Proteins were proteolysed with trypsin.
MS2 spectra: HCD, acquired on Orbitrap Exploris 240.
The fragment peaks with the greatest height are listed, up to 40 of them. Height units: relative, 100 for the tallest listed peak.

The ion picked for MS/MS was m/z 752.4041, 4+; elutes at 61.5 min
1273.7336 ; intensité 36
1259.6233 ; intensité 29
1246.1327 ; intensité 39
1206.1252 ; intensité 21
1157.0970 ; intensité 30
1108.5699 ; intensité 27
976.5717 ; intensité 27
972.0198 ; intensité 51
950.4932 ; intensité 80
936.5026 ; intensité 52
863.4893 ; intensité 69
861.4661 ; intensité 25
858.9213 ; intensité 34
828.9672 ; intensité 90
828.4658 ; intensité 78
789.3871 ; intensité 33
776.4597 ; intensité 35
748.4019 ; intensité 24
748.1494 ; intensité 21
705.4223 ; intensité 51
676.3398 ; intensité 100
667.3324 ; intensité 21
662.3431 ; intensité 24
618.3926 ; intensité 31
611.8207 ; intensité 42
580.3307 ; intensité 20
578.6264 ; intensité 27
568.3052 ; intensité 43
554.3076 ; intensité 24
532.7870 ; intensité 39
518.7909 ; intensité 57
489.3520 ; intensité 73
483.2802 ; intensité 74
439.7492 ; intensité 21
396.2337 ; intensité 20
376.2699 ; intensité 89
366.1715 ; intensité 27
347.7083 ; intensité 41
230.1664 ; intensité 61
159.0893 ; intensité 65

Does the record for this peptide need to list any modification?
Affirmative: a TMT 6/10/11-plex tag on the N-terminus and a TMT 6/10/11-plex tag on K24.

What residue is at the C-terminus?
K (lysine).

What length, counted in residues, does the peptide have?
Peptide length = 24 residues.

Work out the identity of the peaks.
676.3398 b11^2, 828.9672 y13^2 13C, 376.2699 y1, 828.4658 y13^2, 483.2802 b3-NH3, 489.3520 y2, 863.4893 y6, 159.0893 imm. W, 230.1664 intact tag, 936.5026 y15^2, 972.0198 y16^2, 705.4223 y4, 568.3052 b9^2, 611.8207 b10^2, 347.7083 b5^2, 532.7870 b8^2, 1273.7336 y10, 776.4597 y5, 858.9213 b14-NH3^2, 789.3871 b13^2, 618.3926 y3, 1157.0970 y19^2, 1259.6233 b22^2, 578.6264 b14^3, 1108.5699 y18^2, 976.5717 y7, 861.4661 b7-NH3, 748.4019 prec-NH3^4 13C, 748.1494 prec-NH3^4, 667.3324 b11-H2O^2, 439.7492 b7^2, 396.2337 b6^2, 580.3307 b4-NH3

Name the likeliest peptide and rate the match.
[TMT6plex]-GRGPPPSWASEPERPSILSASELK[TMT6plex]
Chance of being right: 99%
Runners-up: none in contention